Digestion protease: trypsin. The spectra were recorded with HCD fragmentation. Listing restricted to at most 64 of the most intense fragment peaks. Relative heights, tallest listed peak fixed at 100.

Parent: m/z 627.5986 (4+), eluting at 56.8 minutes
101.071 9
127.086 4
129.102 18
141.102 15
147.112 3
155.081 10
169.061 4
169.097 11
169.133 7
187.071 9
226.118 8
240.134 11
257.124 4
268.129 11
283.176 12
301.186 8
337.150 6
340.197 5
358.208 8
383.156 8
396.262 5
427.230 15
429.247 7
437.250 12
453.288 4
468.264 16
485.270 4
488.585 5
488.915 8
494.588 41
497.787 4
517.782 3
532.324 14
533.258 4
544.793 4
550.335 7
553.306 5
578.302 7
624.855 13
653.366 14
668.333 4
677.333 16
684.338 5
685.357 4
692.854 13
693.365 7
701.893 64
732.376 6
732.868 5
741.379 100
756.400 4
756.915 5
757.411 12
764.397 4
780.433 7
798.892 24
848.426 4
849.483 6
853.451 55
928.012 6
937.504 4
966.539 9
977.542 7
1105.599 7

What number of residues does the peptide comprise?
The peptide is 26 residues long.

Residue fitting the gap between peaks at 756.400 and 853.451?
The separation is 97.051, consistent with proline (P) at residue mass 97.053.

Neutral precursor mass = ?
2506.365 Da, from (m/z − 1.00728) × 4.

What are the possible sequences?
APGPTKTPVQQPGPGKIPAQQAGPGK (confident, 99%)

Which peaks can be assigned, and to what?
y1 147.11, y3 301.19, y4 358.21, y5 429.25, y7 685.36, y8 756.40, y9 853.45, y9^2 427.23, y10 966.54, y13^2 624.86, y15^2 701.89, y15^3 468.26, y19^2 928.01, y24^3 780.43, b2 169.10, b3 226.12, b7 653.37, b9 849.48, b10 977.54, b11 1105.60, b11^2 553.31, y1-H2O 129.10, y3-H2O 283.18, y4-H2O 340.20, y7-NH3 668.33, y16-NH3^2 757.41, b11-NH3^2 544.79, a2 141.10, internal PG-CO 127.09, internal PG 155.08, internal QQ 257.12, internal PGKI 396.26, internal PGPGK 437.25, internal PGPGKI 550.34, imm Q 101.07